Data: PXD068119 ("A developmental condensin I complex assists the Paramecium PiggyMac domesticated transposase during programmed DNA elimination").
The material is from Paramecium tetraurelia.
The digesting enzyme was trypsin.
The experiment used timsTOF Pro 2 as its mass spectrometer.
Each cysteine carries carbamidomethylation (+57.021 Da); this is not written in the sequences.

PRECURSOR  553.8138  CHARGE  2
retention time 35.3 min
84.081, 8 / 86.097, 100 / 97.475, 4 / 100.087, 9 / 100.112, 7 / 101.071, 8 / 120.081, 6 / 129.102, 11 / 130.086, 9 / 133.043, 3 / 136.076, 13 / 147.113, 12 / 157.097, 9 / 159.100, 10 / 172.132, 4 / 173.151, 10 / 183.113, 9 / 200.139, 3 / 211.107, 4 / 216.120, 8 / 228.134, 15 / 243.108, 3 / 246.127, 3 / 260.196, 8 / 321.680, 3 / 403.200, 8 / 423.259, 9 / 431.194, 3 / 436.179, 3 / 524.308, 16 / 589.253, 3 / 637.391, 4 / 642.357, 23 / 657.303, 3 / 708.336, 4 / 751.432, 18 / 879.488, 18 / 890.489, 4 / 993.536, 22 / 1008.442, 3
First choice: INQNITYLK (prob. 99%)
Monoisotopic mass: 1105.6132 Da; Error: -0.1 ppm; Explained intensity: 67%; Cleavages seen: 8 of 8; Precursor neutral mass: 1105.613 Da
Identified fragments:
147.113 y1
260.196 y2
423.259 y3
524.308 y4
637.391 y5
751.432 y6
879.488 y7
993.536 y8
228.134 b2
129.102 y1-18
130.086 y1-17
211.107 b2-17
200.139 a2
243.108 int(NQ)
84.081 immonium K-17
86.097 immonium L/I
101.071 immonium Q
136.076 immonium Y